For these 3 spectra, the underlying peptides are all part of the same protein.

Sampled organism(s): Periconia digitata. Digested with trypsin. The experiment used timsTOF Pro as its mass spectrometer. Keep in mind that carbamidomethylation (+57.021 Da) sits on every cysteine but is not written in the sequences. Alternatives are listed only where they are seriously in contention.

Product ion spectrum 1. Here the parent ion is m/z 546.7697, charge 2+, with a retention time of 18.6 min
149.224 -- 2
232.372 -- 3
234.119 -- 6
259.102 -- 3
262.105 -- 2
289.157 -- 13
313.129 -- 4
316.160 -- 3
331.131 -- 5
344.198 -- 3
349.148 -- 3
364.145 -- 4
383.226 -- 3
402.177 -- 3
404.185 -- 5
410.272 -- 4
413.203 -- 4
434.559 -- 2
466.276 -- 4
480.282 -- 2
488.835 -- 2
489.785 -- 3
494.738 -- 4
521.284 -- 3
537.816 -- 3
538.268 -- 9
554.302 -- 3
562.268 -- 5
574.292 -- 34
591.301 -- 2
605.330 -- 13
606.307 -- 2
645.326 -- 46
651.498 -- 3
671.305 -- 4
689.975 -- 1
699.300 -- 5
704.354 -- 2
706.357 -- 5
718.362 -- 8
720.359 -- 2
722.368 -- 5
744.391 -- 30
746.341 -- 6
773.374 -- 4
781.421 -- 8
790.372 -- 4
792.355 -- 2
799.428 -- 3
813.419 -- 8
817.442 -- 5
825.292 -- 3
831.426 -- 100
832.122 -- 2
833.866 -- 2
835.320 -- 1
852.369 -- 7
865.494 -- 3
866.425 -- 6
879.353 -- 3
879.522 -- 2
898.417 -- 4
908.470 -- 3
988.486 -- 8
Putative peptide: NFSVAAVDNR (very strong)
Assignments:
  831.426 y(8)
  645.326 y(6)
  574.292 y(5)
  744.391 y(7)
  289.157 y(2)
  813.419 y(8)-H2O
  234.119 a(2)
  404.185 y(3)
  349.148 b(3)

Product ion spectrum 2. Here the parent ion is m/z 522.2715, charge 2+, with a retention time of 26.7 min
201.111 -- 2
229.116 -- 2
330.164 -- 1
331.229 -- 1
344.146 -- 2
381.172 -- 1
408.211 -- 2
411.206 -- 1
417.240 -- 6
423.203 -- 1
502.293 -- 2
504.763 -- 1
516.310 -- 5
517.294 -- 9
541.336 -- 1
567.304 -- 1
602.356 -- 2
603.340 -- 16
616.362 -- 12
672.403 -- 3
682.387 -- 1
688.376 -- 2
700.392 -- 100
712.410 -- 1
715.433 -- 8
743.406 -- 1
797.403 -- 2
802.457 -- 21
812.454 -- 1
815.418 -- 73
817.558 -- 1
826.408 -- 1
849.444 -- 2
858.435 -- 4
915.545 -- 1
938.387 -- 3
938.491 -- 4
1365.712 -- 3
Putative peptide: DIDPSVLER (very strong)
Assignments:
  700.392 y(6)
  815.418 y(7)
  603.340 y(5)
  417.240 y(3)
  516.310 y(4)
  408.211 y(7)++
  797.403 y(7)-H2O
  344.146 b(3)
  229.116 b(2)
  682.387 y(6)-H2O
Probable co-eluting peptide: ELSVVGEALK (2+), giving b(3) 330.164, y(3) 331.229, y(5) 517.294, y(6) 616.362, y(7) 715.433, y(8) 802.457, y(9) 915.545

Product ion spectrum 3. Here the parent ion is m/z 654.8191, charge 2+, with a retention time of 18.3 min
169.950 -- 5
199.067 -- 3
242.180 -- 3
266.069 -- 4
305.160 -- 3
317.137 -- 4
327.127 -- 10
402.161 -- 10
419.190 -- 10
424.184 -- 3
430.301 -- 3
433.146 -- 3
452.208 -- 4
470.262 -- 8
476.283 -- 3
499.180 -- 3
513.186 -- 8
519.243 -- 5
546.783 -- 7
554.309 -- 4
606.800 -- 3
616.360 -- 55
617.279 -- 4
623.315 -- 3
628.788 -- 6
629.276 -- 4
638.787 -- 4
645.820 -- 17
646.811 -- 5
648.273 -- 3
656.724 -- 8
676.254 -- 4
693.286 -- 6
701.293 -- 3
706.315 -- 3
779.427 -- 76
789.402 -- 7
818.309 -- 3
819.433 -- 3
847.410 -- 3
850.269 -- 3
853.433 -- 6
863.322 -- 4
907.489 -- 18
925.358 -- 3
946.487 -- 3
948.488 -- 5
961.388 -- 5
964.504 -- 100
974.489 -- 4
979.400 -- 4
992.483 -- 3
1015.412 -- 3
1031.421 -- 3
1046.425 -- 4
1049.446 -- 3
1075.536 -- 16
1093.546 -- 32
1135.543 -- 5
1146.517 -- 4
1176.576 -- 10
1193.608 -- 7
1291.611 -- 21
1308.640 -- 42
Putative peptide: DTQGQYGEVAIK (very strong)
Assignments:
  964.504 y(9)
  779.427 y(7)
  616.360 y(6)
  1308.640 p
  907.489 y(8)
  645.820 p-H2O++
  1075.536 y(10)-NH3
  402.161 b(4)
  1176.576 y(11)-NH3
  327.127 b(3)-H2O
  513.186 b(5)-NH3
  546.783 y(10)++
  1193.608 y(11)
  693.286 b(6)
  961.388 b(9)-NH3
  676.254 b(6)-NH3
  946.487 y(9)-H2O
  430.301 y(4)
  1049.446 b(10)

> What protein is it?
Protein kinase domain-containing protein (PDIGIT_LOCUS10960, A0A9W4UKV3).

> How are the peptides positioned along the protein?
NFSVAAVDNR (88-97), DIDPSVLER (130-138), DTQGQYGEVAIK (178-189).

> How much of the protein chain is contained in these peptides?
31 of its 670 residues (5%).